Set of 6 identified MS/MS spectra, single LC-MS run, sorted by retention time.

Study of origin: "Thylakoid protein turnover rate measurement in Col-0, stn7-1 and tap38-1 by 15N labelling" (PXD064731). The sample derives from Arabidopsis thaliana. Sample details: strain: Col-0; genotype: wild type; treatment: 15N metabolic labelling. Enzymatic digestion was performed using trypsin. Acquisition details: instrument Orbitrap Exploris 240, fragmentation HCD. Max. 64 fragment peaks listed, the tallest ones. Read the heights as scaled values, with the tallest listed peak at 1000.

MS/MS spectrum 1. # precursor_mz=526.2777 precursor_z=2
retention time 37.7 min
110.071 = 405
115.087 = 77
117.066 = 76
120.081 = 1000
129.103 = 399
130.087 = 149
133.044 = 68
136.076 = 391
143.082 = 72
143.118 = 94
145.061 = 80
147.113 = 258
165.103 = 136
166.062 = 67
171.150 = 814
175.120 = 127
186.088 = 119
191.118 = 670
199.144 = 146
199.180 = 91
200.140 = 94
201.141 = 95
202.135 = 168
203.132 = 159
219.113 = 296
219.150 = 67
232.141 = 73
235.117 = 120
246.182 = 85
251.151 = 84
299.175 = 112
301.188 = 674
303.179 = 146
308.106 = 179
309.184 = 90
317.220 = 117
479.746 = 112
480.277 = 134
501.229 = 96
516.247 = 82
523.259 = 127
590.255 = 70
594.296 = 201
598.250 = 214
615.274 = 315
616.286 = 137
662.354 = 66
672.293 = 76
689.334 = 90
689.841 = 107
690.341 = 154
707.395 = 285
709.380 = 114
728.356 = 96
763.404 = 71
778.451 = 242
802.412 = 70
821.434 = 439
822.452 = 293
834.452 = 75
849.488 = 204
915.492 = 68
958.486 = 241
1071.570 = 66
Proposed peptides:
1. KDADAAYAVK | 90%
Theoretical neutral mass: 1050.5346 Da
Error: +6.0 ppm
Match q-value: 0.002
Residues whose order the peaks leave open: K1-A5
Marked peaks:
110.071 = 405 (none)
115.087 = 77 (none)
117.066 = 76 (none)
120.081 = 1000 (none)
129.103 = 399 (y1-H2O)
130.087 = 149 (y1-NH3)
133.044 = 68 (none)
136.076 = 391 (Y immonium)
143.082 = 72 (none)
143.118 = 94 (none)
145.061 = 80 (none)
147.113 = 258 (y1)
165.103 = 136 (none)
166.062 = 67 (none)
171.150 = 814 (none)
175.120 = 127 (none)
186.088 = 119 (none)
191.118 = 670 (none)
199.144 = 146 (none)
199.180 = 91 (none)
200.140 = 94 (none)
201.141 = 95 (none)
202.135 = 168 (none)
203.132 = 159 (none)
219.113 = 296 (none)
219.150 = 67 (none)
232.141 = 73 (none)
235.117 = 120 (none)
246.182 = 85 (y2)
251.151 = 84 (none)
299.175 = 112 (none)
301.188 = 674 (none)
303.179 = 146 (none)
308.106 = 179 (none)
309.184 = 90 (none)
317.220 = 117 (y3)
479.746 = 112 (none)
480.277 = 134 (y4)
501.229 = 96 (b5)
516.247 = 82 (none)
523.259 = 127 (none)
590.255 = 70 (none)
594.296 = 201 (none)
598.250 = 214 (none)
615.274 = 315 (none)
616.286 = 137 (none)
662.354 = 66 (none)
672.293 = 76 (none)
689.334 = 90 (none)
689.841 = 107 (none)
690.341 = 154 (none)
707.395 = 285 (none)
709.380 = 114 (none)
728.356 = 96 (none)
763.404 = 71 (none)
778.451 = 242 (none)
802.412 = 70 (none)
821.434 = 439 (none)
822.452 = 293 (none)
834.452 = 75 (none)
849.488 = 204 (none)
915.492 = 68 (none)
958.486 = 241 (none)
1071.570 = 66 (none)

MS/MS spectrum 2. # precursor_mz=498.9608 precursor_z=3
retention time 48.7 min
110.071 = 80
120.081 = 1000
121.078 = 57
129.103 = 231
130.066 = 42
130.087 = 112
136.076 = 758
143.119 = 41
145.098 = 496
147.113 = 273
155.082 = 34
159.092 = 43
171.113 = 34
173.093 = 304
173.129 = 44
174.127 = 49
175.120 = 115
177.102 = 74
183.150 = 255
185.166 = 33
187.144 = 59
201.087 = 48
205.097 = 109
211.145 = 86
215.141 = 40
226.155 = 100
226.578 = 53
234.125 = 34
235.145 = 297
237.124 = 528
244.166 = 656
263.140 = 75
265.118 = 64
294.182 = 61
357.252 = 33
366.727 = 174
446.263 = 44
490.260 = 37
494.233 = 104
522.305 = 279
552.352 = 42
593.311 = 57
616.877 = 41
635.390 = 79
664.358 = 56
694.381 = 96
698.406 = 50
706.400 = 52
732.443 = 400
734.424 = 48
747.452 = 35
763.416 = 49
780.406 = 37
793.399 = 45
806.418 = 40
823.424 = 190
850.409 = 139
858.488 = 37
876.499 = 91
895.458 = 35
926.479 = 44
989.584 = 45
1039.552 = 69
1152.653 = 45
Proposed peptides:
1. VYEGGLHVLGIIPK | 90%
Theoretical neutral mass: 1493.8606 Da
Error: -0.0 ppm
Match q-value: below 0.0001
Residues whose order the peaks leave open: G4-I11
Marked peaks:
110.071 = 80 (H immonium)
120.081 = 1000 (none)
121.078 = 57 (none)
129.103 = 231 (y1-H2O)
130.066 = 42 (none)
130.087 = 112 (y1-NH3)
136.076 = 758 (Y immonium)
143.119 = 41 (none)
145.098 = 496 (none)
147.113 = 273 (y1)
155.082 = 34 (none)
159.092 = 43 (none)
171.113 = 34 (none)
173.093 = 304 (none)
173.129 = 44 (none)
174.127 = 49 (none)
175.120 = 115 (none)
177.102 = 74 (none)
183.150 = 255 (none)
185.166 = 33 (none)
187.144 = 59 (none)
201.087 = 48 (none)
205.097 = 109 (none)
211.145 = 86 (none)
215.141 = 40 (none)
226.155 = 100 (y2-H2O)
226.578 = 53 (none)
234.125 = 34 (none)
235.145 = 297 (a2)
237.124 = 528 (none)
244.166 = 656 (y2)
263.140 = 75 (b2)
265.118 = 64 (none)
294.182 = 61 (none)
357.252 = 33 (y3)
366.727 = 174 (none)
446.263 = 44 (none)
490.260 = 37 (none)
494.233 = 104 (none)
522.305 = 279 (none)
552.352 = 42 (y11²⁺)
593.311 = 57 (none)
616.877 = 41 (y12²⁺)
635.390 = 79 (none)
664.358 = 56 (none)
694.381 = 96 (none)
698.406 = 50 (y13²⁺)
706.400 = 52 (none)
732.443 = 400 (none)
734.424 = 48 (none)
747.452 = 35 (none)
763.416 = 49 (none)
780.406 = 37 (none)
793.399 = 45 (none)
806.418 = 40 (none)
823.424 = 190 (none)
850.409 = 139 (none)
858.488 = 37 (none)
876.499 = 91 (none)
895.458 = 35 (none)
926.479 = 44 (none)
989.584 = 45 (none)
1039.552 = 69 (none)
1152.653 = 45 (none)

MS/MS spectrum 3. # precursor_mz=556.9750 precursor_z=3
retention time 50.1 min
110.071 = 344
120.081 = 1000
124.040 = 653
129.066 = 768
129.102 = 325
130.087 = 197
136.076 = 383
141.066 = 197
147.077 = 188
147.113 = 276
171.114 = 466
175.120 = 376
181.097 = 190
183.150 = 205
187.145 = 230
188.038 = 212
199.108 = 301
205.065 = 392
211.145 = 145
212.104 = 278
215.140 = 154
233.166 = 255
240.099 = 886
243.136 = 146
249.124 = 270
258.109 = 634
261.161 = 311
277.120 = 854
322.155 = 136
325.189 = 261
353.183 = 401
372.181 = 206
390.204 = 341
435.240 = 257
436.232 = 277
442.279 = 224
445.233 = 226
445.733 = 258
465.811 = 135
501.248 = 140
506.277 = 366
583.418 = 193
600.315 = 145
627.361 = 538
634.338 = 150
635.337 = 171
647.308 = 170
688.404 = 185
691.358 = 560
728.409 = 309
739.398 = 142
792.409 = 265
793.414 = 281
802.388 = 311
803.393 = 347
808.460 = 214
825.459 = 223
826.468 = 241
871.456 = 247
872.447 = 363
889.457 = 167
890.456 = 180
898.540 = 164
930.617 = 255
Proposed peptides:
1. GM[+15.9949]LEEYPLHPLLLK | 90%
Theoretical neutral mass: 1667.8957 Da
Error: +4.5 ppm
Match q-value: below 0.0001
Residues whose order the peaks leave open: G1-M2, L3-Y6, P7-H9, P10-L11
Marked peaks:
110.071 = 344 (H immonium)
120.081 = 1000 (none)
124.040 = 653 (none)
129.066 = 768 (none)
129.102 = 325 (y1-H2O)
130.087 = 197 (y1-NH3)
136.076 = 383 (Y immonium)
141.066 = 197 (b2-CH4SO)
147.077 = 188 (none)
147.113 = 276 (y1)
171.114 = 466 (none)
175.120 = 376 (none)
181.097 = 190 (none)
183.150 = 205 (none)
187.145 = 230 (y3²⁺)
188.038 = 212 (none)
199.108 = 301 (none)
205.065 = 392 (b2)
211.145 = 145 (none)
212.104 = 278 (none)
215.140 = 154 (none)
233.166 = 255 (none)
240.099 = 886 (none)
243.136 = 146 (none)
249.124 = 270 (none)
258.109 = 634 (none)
261.161 = 311 (none)
277.120 = 854 (none)
322.155 = 136 (none)
325.189 = 261 (none)
353.183 = 401 (none)
372.181 = 206 (none)
390.204 = 341 (none)
435.240 = 257 (none)
436.232 = 277 (none)
442.279 = 224 (none)
445.233 = 226 (none)
445.733 = 258 (none)
465.811 = 135 (y8²⁺)
501.248 = 140 (none)
506.277 = 366 (none)
583.418 = 193 (y5)
600.315 = 145 (none)
627.361 = 538 (none)
634.338 = 150 (none)
635.337 = 171 (none)
647.308 = 170 (none)
688.404 = 185 (none)
691.358 = 560 (none)
728.409 = 309 (none)
739.398 = 142 (none)
792.409 = 265 (none)
793.414 = 281 (none)
802.388 = 311 (none)
803.393 = 347 (none)
808.460 = 214 (none)
825.459 = 223 (none)
826.468 = 241 (none)
871.456 = 247 (none)
872.447 = 363 (none)
889.457 = 167 (none)
890.456 = 180 (none)
898.540 = 164 (none)
930.617 = 255 (y8)

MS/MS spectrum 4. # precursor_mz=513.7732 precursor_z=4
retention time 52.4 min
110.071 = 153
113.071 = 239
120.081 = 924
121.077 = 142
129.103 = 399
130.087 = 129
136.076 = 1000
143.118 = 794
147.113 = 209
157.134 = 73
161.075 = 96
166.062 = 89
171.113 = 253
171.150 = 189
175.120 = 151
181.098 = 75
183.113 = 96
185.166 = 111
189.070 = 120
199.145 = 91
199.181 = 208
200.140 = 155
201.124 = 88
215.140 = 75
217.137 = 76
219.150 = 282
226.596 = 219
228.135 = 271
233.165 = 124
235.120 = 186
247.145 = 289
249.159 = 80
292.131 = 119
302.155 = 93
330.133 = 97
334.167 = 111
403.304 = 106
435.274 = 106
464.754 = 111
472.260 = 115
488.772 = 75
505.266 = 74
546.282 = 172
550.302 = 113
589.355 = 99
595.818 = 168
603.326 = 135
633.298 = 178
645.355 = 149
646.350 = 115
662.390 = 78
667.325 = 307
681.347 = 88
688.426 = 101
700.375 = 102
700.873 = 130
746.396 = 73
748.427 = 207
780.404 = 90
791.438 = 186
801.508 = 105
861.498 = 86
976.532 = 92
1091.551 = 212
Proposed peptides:
1. AVGMLYQVVDDITEDKKK | 99%
Theoretical neutral mass: 2051.0609 Da
Error: +1.4 ppm
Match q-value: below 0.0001
Residues whose order the peaks leave open: A1-V2, M4-L5, Y6-Q7, T13-D15
Marked peaks:
110.071 = 153 (none)
113.071 = 239 (none)
120.081 = 924 (none)
121.077 = 142 (none)
129.103 = 399 (y1-H2O)
130.087 = 129 (y1-NH3)
136.076 = 1000 (Y immonium)
143.118 = 794 (a2)
147.113 = 209 (y1)
157.134 = 73 (none)
161.075 = 96 (none)
166.062 = 89 (none)
171.113 = 253 (b2)
171.150 = 189 (none)
175.120 = 151 (none)
181.098 = 75 (none)
183.113 = 96 (none)
185.166 = 111 (none)
189.070 = 120 (none)
199.145 = 91 (none)
199.181 = 208 (none)
200.140 = 155 (a3)
201.124 = 88 (none)
215.140 = 75 (none)
217.137 = 76 (none)
219.150 = 282 (none)
226.596 = 219 (none)
228.135 = 271 (b3)
233.165 = 124 (none)
235.120 = 186 (none)
247.145 = 289 (none)
249.159 = 80 (none)
292.131 = 119 (none)
302.155 = 93 (GML internal)
330.133 = 97 (VDD internal)
334.167 = 111 (none)
403.304 = 106 (y3)
435.274 = 106 (none)
464.754 = 111 (none)
472.260 = 115 (b5)
488.772 = 75 (y8²⁺)
505.266 = 74 (none)
546.282 = 172 (y9²⁺)
550.302 = 113 (none)
589.355 = 99 (none)
595.818 = 168 (y10²⁺)
603.326 = 135 (none)
633.298 = 178 (none)
645.355 = 149 (y11²⁺)
646.350 = 115 (none)
662.390 = 78 (none)
667.325 = 307 (none)
681.347 = 88 (none)
688.426 = 101 (none)
700.375 = 102 (y12-H2O²⁺)
700.873 = 130 (y12-NH3²⁺)
746.396 = 73 (none)
748.427 = 207 (y6)
780.404 = 90 (none)
791.438 = 186 (none)
801.508 = 105 (none)
861.498 = 86 (y7)
976.532 = 92 (y8)
1091.551 = 212 (y9)

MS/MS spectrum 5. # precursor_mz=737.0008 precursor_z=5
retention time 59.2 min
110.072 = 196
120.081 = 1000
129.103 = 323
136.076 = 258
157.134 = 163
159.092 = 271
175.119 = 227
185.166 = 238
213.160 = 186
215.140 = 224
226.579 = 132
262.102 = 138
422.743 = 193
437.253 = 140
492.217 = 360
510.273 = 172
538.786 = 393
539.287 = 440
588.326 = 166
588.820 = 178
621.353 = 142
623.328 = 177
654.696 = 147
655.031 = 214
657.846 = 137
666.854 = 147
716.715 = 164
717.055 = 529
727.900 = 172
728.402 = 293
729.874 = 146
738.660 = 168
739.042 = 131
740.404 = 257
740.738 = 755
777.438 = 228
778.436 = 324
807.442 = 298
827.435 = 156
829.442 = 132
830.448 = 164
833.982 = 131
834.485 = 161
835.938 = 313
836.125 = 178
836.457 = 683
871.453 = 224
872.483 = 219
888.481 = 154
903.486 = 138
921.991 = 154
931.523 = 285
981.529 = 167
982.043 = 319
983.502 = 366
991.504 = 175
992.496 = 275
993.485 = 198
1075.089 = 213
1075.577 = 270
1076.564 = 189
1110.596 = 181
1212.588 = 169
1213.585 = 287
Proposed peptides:
1. LNHHLSGLFGVSSLAWTGHLVHVAIPASRGEYVR | 90%
Theoretical neutral mass: 3679.9488 Da
Error: +5.1 ppm
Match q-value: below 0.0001
Source protein: Photosystem I P700 chlorophyll a apoprotein A2 (psaB, P56767)
Residues whose order the peaks leave open: L1-L8, S12-L14, T17-H19, H22-E31, Y32-V33
Marked peaks:
110.072 = 196 (H immonium)
120.081 = 1000 (F immonium)
129.103 = 323 (none)
136.076 = 258 (Y immonium)
157.134 = 163 (none)
159.092 = 271 (W immonium)
175.119 = 227 (y1)
185.166 = 238 (none)
213.160 = 186 (none)
215.140 = 224 (none)
226.579 = 132 (none)
262.102 = 138 (none)
422.743 = 193 (none)
437.253 = 140 (y3)
492.217 = 360 (none)
510.273 = 172 (b9²⁺)
538.786 = 393 (b10²⁺)
539.287 = 440 (b10²⁺ iso1)
588.326 = 166 (b11²⁺)
588.820 = 178 (none)
621.353 = 142 (none)
623.328 = 177 (b12-NH3²⁺)
654.696 = 147 (y18³⁺)
655.031 = 214 (y18³⁺ iso1)
657.846 = 137 (none)
666.854 = 147 (none)
716.715 = 164 (y19³⁺)
717.055 = 529 (none)
727.900 = 172 (y13²⁺)
728.402 = 293 (y13²⁺ iso1)
729.874 = 146 (none)
738.660 = 168 (none)
739.042 = 131 (none)
740.404 = 257 (y20³⁺)
740.738 = 755 (none)
777.438 = 228 (y14²⁺)
778.436 = 324 (none)
807.442 = 298 (none)
827.435 = 156 (none)
829.442 = 132 (none)
830.448 = 164 (none)
833.982 = 131 (y15²⁺)
834.485 = 161 (y15²⁺ iso1)
835.938 = 313 (none)
836.125 = 178 (y23³⁺)
836.457 = 683 (none)
871.453 = 224 (none)
872.483 = 219 (b8)
888.481 = 154 (none)
903.486 = 138 (none)
921.991 = 154 (y17-H2O²⁺)
931.523 = 285 (none)
981.529 = 167 (y18²⁺)
982.043 = 319 (none)
983.502 = 366 (none)
991.504 = 175 (none)
992.496 = 275 (none)
993.485 = 198 (none)
1075.089 = 213 (none)
1075.577 = 270 (none)
1076.564 = 189 (b10)
1110.596 = 181 (none)
1212.588 = 169 (none)
1213.585 = 287 (none)

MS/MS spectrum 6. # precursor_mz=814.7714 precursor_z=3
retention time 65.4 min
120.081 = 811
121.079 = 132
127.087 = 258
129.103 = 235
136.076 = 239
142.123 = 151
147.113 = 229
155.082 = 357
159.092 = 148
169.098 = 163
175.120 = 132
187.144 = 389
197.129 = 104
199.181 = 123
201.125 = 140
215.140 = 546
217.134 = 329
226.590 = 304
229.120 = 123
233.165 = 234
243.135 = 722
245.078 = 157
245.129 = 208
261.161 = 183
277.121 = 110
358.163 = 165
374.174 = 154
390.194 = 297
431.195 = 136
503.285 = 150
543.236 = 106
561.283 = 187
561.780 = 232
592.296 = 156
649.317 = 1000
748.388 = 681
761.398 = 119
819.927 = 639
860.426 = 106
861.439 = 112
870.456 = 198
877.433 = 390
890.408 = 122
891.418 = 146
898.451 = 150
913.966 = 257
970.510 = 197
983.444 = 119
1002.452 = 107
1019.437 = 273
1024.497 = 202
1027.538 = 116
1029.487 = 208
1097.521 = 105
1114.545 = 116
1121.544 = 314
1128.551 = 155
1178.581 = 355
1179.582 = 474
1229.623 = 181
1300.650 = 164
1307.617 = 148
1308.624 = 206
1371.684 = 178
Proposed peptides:
1. LEFIISTPGIAATVMHGSNQISR | 99%
Theoretical neutral mass: 2441.2737 Da
Error: +7.6 ppm
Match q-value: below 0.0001
Residues whose order the peaks leave open: L1-E2, F3-I4, P8-I10, G17-N19, Q20-S22
Marked peaks:
120.081 = 811 (F immonium)
121.079 = 132 (none)
127.087 = 258 (none)
129.103 = 235 (none)
136.076 = 239 (none)
142.123 = 151 (none)
147.113 = 229 (none)
155.082 = 357 (none)
159.092 = 148 (none)
169.098 = 163 (none)
175.120 = 132 (y1)
187.144 = 389 (none)
197.129 = 104 (none)
199.181 = 123 (none)
201.125 = 140 (none)
215.140 = 546 (a2)
217.134 = 329 (none)
226.590 = 304 (none)
229.120 = 123 (none)
233.165 = 234 (none)
243.135 = 722 (b2)
245.078 = 157 (none)
245.129 = 208 (y2-NH3)
261.161 = 183 (none)
277.121 = 110 (none)
358.163 = 165 (none)
374.174 = 154 (none)
390.194 = 297 (none)
431.195 = 136 (none)
503.285 = 150 (b4)
543.236 = 106 (none)
561.283 = 187 (none)
561.780 = 232 (none)
592.296 = 156 (none)
649.317 = 1000 (none)
748.388 = 681 (none)
761.398 = 119 (y7)
819.927 = 639 (y16²⁺)
860.426 = 106 (none)
861.439 = 112 (y17-H2O²⁺)
870.456 = 198 (y17²⁺)
877.433 = 390 (none)
890.408 = 122 (none)
891.418 = 146 (none)
898.451 = 150 (y8)
913.966 = 257 (y18²⁺)
970.510 = 197 (b19²⁺)
983.444 = 119 (none)
1002.452 = 107 (none)
1019.437 = 273 (none)
1024.497 = 202 (none)
1027.538 = 116 (none)
1029.487 = 208 (y9)
1097.521 = 105 (none)
1114.545 = 116 (none)
1121.544 = 314 (none)
1128.551 = 155 (y10)
1178.581 = 355 (none)
1179.582 = 474 (none)
1229.623 = 181 (y11)
1300.650 = 164 (y12)
1307.617 = 148 (none)
1308.624 = 206 (none)
1371.684 = 178 (y13)